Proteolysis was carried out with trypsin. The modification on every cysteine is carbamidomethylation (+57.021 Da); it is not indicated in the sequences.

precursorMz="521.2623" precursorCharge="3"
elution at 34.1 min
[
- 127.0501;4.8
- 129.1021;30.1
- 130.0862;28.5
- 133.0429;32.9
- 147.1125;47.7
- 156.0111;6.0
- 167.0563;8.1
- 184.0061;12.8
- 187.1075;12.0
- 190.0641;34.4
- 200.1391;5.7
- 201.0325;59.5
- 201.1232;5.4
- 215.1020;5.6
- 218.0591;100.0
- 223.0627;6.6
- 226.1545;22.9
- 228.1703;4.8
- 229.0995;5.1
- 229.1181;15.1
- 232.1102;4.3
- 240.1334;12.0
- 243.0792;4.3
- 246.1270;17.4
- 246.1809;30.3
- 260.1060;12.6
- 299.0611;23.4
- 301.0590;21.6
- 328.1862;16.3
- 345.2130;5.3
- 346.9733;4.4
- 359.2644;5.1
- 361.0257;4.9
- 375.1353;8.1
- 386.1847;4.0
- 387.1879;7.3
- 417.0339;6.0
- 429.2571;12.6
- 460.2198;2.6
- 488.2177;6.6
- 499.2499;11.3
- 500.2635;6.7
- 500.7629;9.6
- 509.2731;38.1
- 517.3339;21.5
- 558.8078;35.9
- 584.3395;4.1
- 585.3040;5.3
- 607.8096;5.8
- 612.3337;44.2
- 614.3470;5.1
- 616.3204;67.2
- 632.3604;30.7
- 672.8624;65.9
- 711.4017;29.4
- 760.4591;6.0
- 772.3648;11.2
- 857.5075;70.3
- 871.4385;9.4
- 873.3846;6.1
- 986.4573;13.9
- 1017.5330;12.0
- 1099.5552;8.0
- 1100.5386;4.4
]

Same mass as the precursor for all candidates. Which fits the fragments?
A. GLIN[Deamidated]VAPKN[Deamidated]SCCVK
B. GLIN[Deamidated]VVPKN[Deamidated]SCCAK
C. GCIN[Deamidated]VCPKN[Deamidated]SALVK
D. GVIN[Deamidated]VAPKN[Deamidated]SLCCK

Select C (GCIN[Deamidated]VCPKN[Deamidated]SALVK).

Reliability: confident, 99%
What each peak is:
129.1021  y1-18
130.0862  y1-17
133.0429  immonium C(cam)
147.1125  y1
187.1075  N[Deamidated]V-28 internal
190.0641  a2
201.1232  IN[Deamidated]-28 internal
215.1020  N[Deamidated]V internal
218.0591  b2
226.1545  PK internal
228.1703  y2-18
229.1181  IN[Deamidated] internal
232.1102  VC-28 internal
246.1809  y2
260.1060  VC internal
328.1862  IN[Deamidated]V internal
359.2644  y3
375.1353  N[Deamidated]VC internal
386.1847  CPK internal
387.1879  N[Deamidated]SAL internal
429.2571  y8^2+
488.2177  CIN[Deamidated]V internal
499.2499  PKN[Deamidated]SA internal
500.2635  y9-18^2+
500.7629  y9-17^2+
509.2731  y9^2+
517.3339  y5
558.8078  y10^2+
607.8096  y11-17^2+
612.3337  PKN[Deamidated]SAL internal
614.3470  y6-18
616.3204  y11^2+
632.3604  y6
672.8624  y12^2+
760.4591  y7
857.5075  y8
1017.5330  y9